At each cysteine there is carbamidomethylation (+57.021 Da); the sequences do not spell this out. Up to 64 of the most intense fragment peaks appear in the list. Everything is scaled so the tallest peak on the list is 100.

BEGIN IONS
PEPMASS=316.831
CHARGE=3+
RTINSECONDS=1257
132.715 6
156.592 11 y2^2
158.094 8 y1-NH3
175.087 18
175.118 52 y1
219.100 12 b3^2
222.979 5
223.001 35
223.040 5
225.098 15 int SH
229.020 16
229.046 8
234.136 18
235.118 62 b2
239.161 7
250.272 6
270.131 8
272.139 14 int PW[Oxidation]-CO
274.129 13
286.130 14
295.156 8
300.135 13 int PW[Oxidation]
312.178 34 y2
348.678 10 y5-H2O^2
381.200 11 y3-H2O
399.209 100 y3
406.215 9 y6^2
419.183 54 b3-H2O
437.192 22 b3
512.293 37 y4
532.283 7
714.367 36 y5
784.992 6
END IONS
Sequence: HPW[Oxidation]ISHR (0.90)
Calculated monoisotopic mass: 947.4726 Da
Backbone bonds with an ion: 6 of 6
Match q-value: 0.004
Protein: Calcium/calmodulin-dependent protein kinase type II subunit alpha (CAMK2A, Q9UQM7)
Neutral mass: 947.471 Da
Order not fixed by the main ion series: none

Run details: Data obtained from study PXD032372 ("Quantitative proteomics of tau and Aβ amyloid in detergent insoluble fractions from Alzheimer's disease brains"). The biological material was derived from Homo sapiens. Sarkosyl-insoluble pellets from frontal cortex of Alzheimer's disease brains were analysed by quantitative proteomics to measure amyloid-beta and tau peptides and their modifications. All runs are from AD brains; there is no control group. Conditions of this sample: material: frontal cortex; clinical group: Alzheimer's disease. The peptides result from digestion with trypsin. The fragmentation method was HCD, and the measurements were made on Orbitrap Eclipse.